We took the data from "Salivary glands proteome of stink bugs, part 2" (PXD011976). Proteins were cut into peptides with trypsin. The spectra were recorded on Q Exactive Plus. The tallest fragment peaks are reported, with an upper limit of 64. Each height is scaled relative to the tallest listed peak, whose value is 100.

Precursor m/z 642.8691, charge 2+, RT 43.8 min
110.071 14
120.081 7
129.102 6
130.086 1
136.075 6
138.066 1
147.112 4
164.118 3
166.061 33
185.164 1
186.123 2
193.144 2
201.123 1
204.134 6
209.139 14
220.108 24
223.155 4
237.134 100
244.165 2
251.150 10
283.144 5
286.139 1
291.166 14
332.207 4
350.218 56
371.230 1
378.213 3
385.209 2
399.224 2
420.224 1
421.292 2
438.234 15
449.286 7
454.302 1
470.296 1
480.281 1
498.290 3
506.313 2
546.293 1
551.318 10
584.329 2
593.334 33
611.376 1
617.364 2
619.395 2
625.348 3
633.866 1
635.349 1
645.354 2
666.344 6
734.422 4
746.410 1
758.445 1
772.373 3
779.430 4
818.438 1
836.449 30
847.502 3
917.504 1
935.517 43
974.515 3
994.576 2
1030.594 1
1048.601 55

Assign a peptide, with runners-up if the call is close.
VHLVGLDIFSGK (confidence 99%)

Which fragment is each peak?
* 110.07 = immonium H
* 120.08 = immonium F
* 129.10 = y1-H2O+
* 130.09 = y1-NH3+
* 147.11 = y1+
* 186.12 = y2-H2O+
* 204.13 = y2+
* 209.14 = a2+
* 223.16 = int. HL-CO
* 237.13 = b2+
* 251.15 = int. HL
* 286.14 = int. GLD
* 291.17 = y3+
* 332.21 = b3-H2O+
* 350.22 = b3+
* 385.21 = int. VGLD
* 399.22 = int. GLDI
* 420.22 = y4-H2O+
* 421.29 = a4+
* 438.23 = y4+
* 449.29 = b4+
* 551.32 = y5+
* 584.33 = y11-H2O++
* 593.33 = y11++
* 619.40 = b6+
* 633.87 = precursor-H2O++
* 666.34 = y6+
* 734.42 = b7+
* 779.43 = y7+
* 818.44 = y8-H2O+
* 836.45 = y8+
* 847.50 = b8+
* 917.50 = y9-H2O+
* 935.52 = y9+
* 994.58 = b9+
* 1030.59 = y10-H2O+
* 1048.60 = y10+
Probable second peptide in the scan: YFDIEYPLPK, charge 2, m/z 642.83; its peaks: y2+ 244.17, y4+ 454.30, y5+ 617.36, y6+ 746.41, y8+ 974.52